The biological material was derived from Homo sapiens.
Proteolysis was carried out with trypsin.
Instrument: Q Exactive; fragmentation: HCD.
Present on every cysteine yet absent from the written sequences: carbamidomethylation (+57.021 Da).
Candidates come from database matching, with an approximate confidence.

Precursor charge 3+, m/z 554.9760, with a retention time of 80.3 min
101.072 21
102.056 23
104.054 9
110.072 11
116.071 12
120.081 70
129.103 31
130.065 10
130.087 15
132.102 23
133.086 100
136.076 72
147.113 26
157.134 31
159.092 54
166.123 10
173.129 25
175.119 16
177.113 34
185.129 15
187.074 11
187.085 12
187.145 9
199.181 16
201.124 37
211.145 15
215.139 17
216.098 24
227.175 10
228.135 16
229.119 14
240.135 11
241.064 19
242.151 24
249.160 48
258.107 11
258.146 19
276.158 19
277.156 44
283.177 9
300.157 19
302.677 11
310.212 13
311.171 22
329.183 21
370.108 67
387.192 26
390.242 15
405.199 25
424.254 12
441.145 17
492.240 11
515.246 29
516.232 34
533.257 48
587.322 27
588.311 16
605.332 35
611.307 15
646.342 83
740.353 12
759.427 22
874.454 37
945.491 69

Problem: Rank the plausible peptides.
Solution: YLLNTIADILQEEK
ID confidence: high

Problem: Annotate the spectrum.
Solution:
147.113 y1
276.158 y2
405.199 y3
533.257 y4
646.342 y5
759.427 y6
874.454 y7
945.491 y8
277.156 b2
390.242 b3
605.332 b5
129.103 y1-H2O
130.087 y1-NH3
258.146 y2-H2O
387.192 y3-H2O
515.246 y4-H2O
516.232 y4-NH3
587.322 b5-H2O
249.160 a2
157.134 int. IA-CO
185.129 int. IA
187.145 int. TI-CO
199.181 int. LL-CO
201.124 int. DI-CO
215.139 int. TI
216.098 int. NT
227.175 int. LL
228.135 int. LN
229.119 int. DI
242.151 int. LQ
258.107 int. QE
300.157 int. IAD
311.171 int. LNT-H2O
329.183 int. LNT
101.072 immonium Q
102.056 immonium E
136.076 immonium Y

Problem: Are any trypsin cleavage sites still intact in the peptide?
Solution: It has none.

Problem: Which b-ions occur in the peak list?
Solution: b2, b3 and b5.

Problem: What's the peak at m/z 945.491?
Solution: m/z 945.491: y8, the last 8 residues (ADILQEEK), charge 1+.

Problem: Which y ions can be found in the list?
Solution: y1, y2, y3, y4, y5, y6, y7 and y8.